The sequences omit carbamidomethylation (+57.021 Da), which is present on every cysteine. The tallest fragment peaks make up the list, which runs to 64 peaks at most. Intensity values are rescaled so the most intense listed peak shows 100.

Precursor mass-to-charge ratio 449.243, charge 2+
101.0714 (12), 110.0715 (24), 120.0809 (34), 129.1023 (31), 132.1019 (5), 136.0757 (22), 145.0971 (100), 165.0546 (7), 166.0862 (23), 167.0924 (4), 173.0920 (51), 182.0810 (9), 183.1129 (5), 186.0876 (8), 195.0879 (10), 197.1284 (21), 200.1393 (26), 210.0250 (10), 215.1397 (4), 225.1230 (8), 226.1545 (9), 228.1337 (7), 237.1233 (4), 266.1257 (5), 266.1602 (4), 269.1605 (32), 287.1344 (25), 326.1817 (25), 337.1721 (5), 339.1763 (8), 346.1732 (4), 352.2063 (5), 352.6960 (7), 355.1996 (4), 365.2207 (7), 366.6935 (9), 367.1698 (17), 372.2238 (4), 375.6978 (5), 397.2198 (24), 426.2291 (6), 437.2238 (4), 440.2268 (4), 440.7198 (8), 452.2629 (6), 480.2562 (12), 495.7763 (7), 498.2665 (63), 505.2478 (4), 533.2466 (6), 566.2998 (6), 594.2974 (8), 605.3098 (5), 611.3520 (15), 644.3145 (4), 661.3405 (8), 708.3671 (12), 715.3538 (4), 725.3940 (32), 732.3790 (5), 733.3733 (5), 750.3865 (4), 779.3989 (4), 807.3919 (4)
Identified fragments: 132.1019 y(1)+ +L, 269.1605 y(2)+ +H, 326.1817 y(3)+ +G, 397.2198 y(4)+ +A, 498.2665 y(5)+ +T, 611.3520 y(6)+ +I, 725.3940 y(7)+ +N, 173.0920 b(2)+ +TA, 287.1344 b(3)+ +N, 480.2562 y(5)-H2O+, 708.3671 y(7)-NH3+, 779.3989 y(8)-NH3+, 145.0971 a(2)+, 167.0924 GH-CO internal, 186.0876 AN internal, 195.0879 GH internal, 197.1284 IT-H2O internal, 200.1393 NI-CO internal, 215.1397 IT internal, 228.1337 NI internal, 266.1257 AGH internal, 367.1698 TAGH internal, 110.0715 imm(H)
ID: TANITAGHL
How sure: high
Alternatives: none close
PTMs: none
Calculated monoisotopic mass: 896.4716 Da
Explained intensity: 61%
Backbone bonds with an ion: 7 of 8
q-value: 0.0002
Protein match: ATP synthase F(0) complex subunit a (MT-ATP6, P00846)
Protein's organism: Homo sapiens
Precursor neutral mass: 896.471 Da
Order not shown by the fragments: T1-A2

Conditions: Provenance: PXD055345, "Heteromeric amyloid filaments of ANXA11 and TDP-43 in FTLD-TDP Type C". The sample under study is from Homo sapiens. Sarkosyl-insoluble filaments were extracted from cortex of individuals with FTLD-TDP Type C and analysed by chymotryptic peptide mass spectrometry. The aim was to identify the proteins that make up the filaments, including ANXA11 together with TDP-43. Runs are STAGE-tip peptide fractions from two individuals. The sample: material: prefrontal cortex, sarkosyl-insoluble filament extract; clinical group: FTLD-TDP type C; extract: sarkosyl-insoluble, chymotrypsin digest; fraction: 2. The digesting enzyme was chymotrypsin. Precursors were fragmented using HCD; instrument: Q Exactive Plus.